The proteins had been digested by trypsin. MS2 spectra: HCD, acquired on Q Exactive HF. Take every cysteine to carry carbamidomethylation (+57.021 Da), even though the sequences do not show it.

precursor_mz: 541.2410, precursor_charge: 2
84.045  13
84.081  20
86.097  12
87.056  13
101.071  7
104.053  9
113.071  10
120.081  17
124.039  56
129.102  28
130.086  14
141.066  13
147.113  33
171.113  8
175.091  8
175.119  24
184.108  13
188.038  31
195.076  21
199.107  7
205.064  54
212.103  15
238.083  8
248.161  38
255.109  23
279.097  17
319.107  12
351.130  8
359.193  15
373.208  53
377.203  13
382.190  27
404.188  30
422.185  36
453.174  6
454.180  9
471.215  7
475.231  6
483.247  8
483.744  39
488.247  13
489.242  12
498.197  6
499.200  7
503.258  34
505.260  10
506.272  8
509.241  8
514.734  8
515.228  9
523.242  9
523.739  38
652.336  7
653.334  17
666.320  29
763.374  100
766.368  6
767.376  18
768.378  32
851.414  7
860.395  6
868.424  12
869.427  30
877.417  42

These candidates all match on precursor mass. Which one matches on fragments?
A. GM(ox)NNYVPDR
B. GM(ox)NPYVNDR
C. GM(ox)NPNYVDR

B

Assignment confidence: near certain
Labelled peaks: [(175.119, "y1"), (404.188, "y3"), (503.258, "y4"), (666.320, "y5"), (763.374, "y6"), (382.190, "y6^2"), (877.417, "y7"), (205.064, "b2"), (319.107, "b3"), (860.395, "y7-NH3"), (141.066, "b2-CH4SO"), (255.109, "b3-CH4SO"), (515.228, "b5-CH4SO"), (509.241, "precursor-CH4SO^2"), (87.056, "N immonium"), (104.053, "M immonium")]